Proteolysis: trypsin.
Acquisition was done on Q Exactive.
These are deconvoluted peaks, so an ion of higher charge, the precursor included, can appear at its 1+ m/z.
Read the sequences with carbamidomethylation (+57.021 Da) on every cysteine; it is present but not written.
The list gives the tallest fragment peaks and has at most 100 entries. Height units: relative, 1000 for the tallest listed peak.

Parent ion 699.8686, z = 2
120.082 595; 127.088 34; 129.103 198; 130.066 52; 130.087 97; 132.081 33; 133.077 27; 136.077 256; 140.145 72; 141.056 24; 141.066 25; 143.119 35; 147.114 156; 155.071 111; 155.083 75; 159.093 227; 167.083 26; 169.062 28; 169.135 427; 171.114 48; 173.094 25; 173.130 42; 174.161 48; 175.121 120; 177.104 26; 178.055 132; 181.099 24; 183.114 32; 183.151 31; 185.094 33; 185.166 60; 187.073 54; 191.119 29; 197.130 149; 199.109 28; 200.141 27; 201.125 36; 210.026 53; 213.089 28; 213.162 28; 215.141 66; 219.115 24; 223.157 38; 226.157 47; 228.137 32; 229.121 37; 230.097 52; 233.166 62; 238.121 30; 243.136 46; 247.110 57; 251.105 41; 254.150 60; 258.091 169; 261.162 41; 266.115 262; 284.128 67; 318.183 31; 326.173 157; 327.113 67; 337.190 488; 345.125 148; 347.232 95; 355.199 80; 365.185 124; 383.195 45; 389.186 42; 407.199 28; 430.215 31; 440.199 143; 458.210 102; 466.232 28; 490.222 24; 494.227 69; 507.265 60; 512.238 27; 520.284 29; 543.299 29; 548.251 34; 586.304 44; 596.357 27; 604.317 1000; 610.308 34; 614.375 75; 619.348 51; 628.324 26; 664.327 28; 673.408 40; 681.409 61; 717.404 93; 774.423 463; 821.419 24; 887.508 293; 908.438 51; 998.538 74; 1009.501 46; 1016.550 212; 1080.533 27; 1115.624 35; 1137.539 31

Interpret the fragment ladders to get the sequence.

Precursor record: m/z 699.8686 | charge 2+ | neutral mass 1397.723 Da.

y series, read from the C-terminus, starting from water plus a proton (19.018):
y1 147.114: +128.096 = K
y3 347.232: +200.118 = a gap that could be L/I + S, or T + V
y4 507.265: +160.033 = C(+57.02)
y5 604.317: +97.052 = P
y6 717.404: +113.087 = L/I
y7 774.423: +57.019 = G
y8 887.508: +113.085 = L/I
y9 1016.550: +129.042 = E
y10 1115.624: +99.074 = V
From the end of the y ladder to the whole peptide (MH+): 283.11 = a stretch of undetermined residues

Start at 1.007 (a proton) and follow the b series from the N-terminus:
b 187.073: +186.066 = a gap that could be W, or A + D, or E + G
b 284.128: +97.055 = P
b 383.195: +99.067 = V
b 512.238: +129.043 = E

These singly charged ions give only part of the sequence: [186.066]PVELGLPC[200.118]K. L = Leu or Ile.

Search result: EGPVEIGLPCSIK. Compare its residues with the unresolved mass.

186.066: EG, 186.064 by calculation
200.118: SI, 200.116 by calculation
The whole peptide comes to 1397.722 Da, against 1397.723 measured.

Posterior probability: 0.99
Peaks accounted for:
147.114 y1 +K
347.232 y3 +SI
507.265 y4 +C
604.317 y5 +P
717.404 y6 +L
774.423 y7 +G
887.508 y8 +I
1016.550 y9 +E
1115.624 y10 +V
187.073 b2 +EG
284.128 b3 +P
383.195 b4 +V
512.238 b5 +E
129.103 y1-H2O
130.087 y1-NH3
586.304 y5-H2O
998.538 y9-H2O
169.062 b2-H2O
266.115 b3-H2O
365.185 b4-H2O
494.227 b5-H2O
355.199 a4
254.150 GPV internal
326.173 PVE internal
327.113 PCS-H2O internal
345.125 PCS internal
458.210 LPCS internal